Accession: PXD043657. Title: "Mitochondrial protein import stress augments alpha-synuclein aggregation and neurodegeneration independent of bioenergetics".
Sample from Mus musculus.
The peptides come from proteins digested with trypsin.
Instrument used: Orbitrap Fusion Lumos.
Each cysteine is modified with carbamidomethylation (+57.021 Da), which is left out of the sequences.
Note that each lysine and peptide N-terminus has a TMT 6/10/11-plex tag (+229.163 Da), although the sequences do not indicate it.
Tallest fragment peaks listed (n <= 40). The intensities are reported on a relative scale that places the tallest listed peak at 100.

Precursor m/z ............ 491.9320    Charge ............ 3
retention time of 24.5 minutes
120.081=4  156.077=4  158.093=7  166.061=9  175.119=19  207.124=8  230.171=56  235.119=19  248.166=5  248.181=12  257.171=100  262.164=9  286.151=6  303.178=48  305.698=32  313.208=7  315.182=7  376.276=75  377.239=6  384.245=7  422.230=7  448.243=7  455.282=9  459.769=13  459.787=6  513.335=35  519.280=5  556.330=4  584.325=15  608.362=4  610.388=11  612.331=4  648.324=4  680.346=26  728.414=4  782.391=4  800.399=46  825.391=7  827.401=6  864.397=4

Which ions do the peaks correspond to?
y1 +K	376.276
y2 +H	513.335
y2^2	257.171
y3 +P	610.388
y3^2	305.698
b2 +M[Oxidation]A	448.243
b3 +A	519.280
b4 +E	648.324
b6 +TD	864.397
b2-CH4SO	384.245
b3-CH4SO	455.282
b4-CH4SO	584.325
b6-CH4SO	800.399
int(PH-CO)	207.124
int(PH)	235.119
whole tag	230.171

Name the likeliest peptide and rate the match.
M[Oxidation]AAETDPHK - very strong

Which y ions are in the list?
y1, y2 and y3.